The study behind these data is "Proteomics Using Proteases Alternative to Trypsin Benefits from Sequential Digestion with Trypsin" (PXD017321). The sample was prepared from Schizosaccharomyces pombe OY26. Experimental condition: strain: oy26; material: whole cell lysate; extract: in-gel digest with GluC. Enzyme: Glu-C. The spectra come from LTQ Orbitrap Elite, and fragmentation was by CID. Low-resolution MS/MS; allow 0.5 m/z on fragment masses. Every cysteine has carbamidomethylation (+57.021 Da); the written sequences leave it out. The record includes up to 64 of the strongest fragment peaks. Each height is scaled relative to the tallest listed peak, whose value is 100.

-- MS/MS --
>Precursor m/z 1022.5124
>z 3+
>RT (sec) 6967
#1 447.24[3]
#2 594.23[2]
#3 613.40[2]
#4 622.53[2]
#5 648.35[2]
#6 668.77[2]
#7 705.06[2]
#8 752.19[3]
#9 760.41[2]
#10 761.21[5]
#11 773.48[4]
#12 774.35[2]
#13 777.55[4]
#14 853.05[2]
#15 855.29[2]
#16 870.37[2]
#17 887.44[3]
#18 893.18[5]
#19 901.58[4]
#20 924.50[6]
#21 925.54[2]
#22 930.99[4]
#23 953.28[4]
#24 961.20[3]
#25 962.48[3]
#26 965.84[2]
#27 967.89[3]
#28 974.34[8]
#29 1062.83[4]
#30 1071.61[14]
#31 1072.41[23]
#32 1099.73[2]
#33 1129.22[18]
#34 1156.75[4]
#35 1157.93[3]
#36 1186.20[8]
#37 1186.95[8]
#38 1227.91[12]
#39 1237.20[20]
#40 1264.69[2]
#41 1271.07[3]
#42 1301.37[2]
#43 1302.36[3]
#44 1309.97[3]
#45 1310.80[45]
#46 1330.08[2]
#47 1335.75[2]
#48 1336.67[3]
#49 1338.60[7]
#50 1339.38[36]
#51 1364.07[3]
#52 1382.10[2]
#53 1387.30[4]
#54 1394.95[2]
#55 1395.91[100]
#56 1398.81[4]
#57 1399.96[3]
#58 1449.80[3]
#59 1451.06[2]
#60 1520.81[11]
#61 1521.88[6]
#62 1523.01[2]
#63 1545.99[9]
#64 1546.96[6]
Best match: KVISNASCTTNCLAPLAKVINDTFGIEE
Match confidence: 99%
PTMs: only the fixed ones | Calculated monoisotopic mass: 3064.5209 Da | Backbone bonds with an ion: 10 of 27 | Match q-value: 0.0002 | Neutral mass: 3064.515 Da | Order taken from the database: K1-A6, S7-C12, P15-L16, V19-I20, N21-D22, T23-F24, G25-E28
Annotation: [(447.24, "y4"), (613.40, "b6"), (761.21, "b14 2+"), (773.48, "y14 2+"), (901.58, "b17 2+"), (924.50, "y8"), (925.54, "y8 isotope"), (965.84, "b18 2+"), (1071.61, "b20 2+"), (1186.20, "b22 2+"), (1264.69, "y11"), (1335.75, "y12"), (1336.67, "b12"), (1449.80, "b13"), (1520.81, "b14"), (1521.88, "b14 isotope"), (1545.99, "y14"), (1546.96, "y14 isotope")]